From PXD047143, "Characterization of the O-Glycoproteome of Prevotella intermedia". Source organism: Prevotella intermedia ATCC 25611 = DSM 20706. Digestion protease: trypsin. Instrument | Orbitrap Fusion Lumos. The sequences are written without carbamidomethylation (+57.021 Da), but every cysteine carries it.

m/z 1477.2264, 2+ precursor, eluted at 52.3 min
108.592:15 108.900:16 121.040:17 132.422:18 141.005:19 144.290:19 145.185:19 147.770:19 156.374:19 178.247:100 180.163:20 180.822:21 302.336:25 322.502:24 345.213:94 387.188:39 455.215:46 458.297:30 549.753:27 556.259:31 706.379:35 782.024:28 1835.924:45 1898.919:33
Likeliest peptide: ITDGLPDLETPSGINM[+15.9949]GGGYTGYGILPTK, tentative
Peaks accounted for: y3+ = 345.213, y4+ = 458.297, y19+ = 1898.919, b4+ = 387.188, internal PDLE = 455.215, internal PDLET = 556.259